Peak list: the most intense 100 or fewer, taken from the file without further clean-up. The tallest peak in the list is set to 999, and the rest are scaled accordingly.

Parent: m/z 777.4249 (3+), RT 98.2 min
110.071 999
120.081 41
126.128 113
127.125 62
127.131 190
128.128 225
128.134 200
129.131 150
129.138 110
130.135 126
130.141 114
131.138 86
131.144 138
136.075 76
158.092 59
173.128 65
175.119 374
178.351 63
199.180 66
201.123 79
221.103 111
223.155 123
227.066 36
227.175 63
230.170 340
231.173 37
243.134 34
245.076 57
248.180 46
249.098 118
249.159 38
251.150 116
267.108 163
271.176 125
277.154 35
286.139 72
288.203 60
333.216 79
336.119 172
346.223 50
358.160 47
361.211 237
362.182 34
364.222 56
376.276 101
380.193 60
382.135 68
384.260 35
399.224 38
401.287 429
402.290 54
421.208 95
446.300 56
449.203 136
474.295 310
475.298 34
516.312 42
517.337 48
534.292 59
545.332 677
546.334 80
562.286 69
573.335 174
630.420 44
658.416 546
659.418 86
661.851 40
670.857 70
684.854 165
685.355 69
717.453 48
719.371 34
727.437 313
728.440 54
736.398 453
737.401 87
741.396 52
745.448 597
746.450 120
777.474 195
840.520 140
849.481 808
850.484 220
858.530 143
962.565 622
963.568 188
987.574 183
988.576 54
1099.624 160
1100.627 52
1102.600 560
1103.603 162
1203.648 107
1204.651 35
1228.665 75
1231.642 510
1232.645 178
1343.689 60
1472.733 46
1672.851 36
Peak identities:
175.119	y1
288.203	y2
401.287	y3
516.312	y4
573.335	y5
736.398	y6
849.481	y7
962.565	y8
1099.624	y9
1228.665	y10
1343.689	y11
1472.733	y12
1672.851	y14
361.211	b1
474.295	b2
545.332	b3
658.416	b4
745.448	b5
858.530	b6
987.574	b7
1102.600	b8
1231.642	b9
684.854	b10(2+)
741.396	b11(2+)
158.092	y1-NH3
271.176	y2-NH3
384.260	y3-NH3
719.371	y6-NH3
727.437	b5-H2O
840.520	b6-H2O
333.216	a1
446.300	a2
517.337	a3
630.420	a4
717.453	a5
1203.648	a9
173.128	int(LS-CO)
199.180	int(LL-CO)
201.123	int(LS)
223.155	int(HL-CO)
227.066	int(ED-H2O)
227.175	int(LL)
243.134	int(LE)
245.076	int(ED)
249.098	int(EH-H2O)
249.159	int(LY-CO)
251.150	int(HL)
267.108	int(EH)
277.154	int(LY)
286.139	int(GDI)
336.119	int(YGD)
358.160	int(LED)
362.182	int(EHL-H2O)
380.193	int(EHL)
382.135	int(DEH)
399.224	int(GDII)
449.203	int(LYGD)
110.071	H immonium
136.075	Y immonium
230.170	tag ion
126.128	reporter ion
127.125	reporter ion
127.131	reporter ion
128.128	reporter ion
128.134	reporter ion
129.131	reporter ion
129.138	reporter ion
130.135	reporter ion
130.141	reporter ion
131.138	reporter ion
131.144	reporter ion
231.173	tag ion iso1
402.290	y3 iso1
475.298	b2 iso1
546.334	b3 iso1
659.418	b4 iso1
685.355	b10(2+) iso1
728.440	b5-H2O iso1
737.401	y6 iso1
746.450	b5 iso1
850.484	y7 iso1
963.568	y8 iso1
988.576	b7 iso1
1100.627	y9 iso1
1103.603	b8 iso1
1204.651	a9 iso1
1232.645	b9 iso1
Peptide matches:
1) [TMT6plex]-MLALSLEDEHLLYGDIIR, almost certain
Chemical formula: C102[13C]4H173N24[15N]O31S
Precursor error: -1.1 ppm
Bonds covered: 17 of 17
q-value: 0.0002
Species: Homo sapiens
Observed mass: 2329.253 Da

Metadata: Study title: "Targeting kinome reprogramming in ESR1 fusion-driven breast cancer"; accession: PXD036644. Species in the dataset: Homo sapiens and Mus musculus. The study profiles proteome, phosphoproteome and enriched kinome of estrogen receptor-positive breast cancer patient-derived xenograft tumors, including ESR1 fusion-driven models, to find kinase reprogramming that could be targeted. Tumors were compared in multiplexed TMT experiments with deep fractionation and by targeted kinobead assays. Sample details: material: patient-derived xenograft tumor; clinical group: ER-positive breast cancer; fraction: 05. The peptides result from digestion with trypsin. MS instrument: LTQ Orbitrap | fragmentation: HCD.